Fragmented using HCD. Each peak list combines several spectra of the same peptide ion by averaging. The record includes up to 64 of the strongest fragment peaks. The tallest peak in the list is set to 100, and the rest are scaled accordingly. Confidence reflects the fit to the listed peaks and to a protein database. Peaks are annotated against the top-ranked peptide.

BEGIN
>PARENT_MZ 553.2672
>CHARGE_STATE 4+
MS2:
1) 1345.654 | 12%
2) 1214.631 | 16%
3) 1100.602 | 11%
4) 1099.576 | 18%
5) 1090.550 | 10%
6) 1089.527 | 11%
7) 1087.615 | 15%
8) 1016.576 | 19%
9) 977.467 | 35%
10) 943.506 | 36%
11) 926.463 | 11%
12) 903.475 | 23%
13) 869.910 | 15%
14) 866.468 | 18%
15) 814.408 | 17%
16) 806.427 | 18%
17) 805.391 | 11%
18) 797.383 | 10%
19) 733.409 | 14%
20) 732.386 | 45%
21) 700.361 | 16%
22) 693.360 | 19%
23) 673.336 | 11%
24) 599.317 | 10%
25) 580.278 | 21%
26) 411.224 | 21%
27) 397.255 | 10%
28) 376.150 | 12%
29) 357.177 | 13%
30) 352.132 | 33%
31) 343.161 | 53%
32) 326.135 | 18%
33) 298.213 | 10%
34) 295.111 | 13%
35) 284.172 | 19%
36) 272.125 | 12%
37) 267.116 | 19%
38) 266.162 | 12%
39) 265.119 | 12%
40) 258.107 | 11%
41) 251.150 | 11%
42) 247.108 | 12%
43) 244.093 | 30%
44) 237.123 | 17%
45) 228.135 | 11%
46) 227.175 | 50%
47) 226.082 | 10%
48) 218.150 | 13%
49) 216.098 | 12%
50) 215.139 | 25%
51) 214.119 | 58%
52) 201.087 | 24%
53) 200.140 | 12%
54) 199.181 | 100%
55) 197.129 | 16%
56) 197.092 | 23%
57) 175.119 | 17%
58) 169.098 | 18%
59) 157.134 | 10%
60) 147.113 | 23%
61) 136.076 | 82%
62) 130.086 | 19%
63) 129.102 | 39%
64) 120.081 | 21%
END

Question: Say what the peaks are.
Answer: y1 +K 147.113 | y2 +A 218.150 | y5 +C(cam)TT 580.278 | y6 +I 693.360 | y8 +HL 943.506 | y11 +DGV 1214.631 | b2 +VN 214.119 | b3 +E 343.161 | y1-18 129.102 | y1-17 130.086 | y2-18 200.140 | b2-17 197.092 | b3-17 326.135 | internal DGV 272.125 | internal NEI 357.177 | Imm-Y 136.076

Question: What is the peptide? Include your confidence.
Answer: VNEIETYM(ox)DGVHLIC(cam)TTAK
Assignment confidence: 99%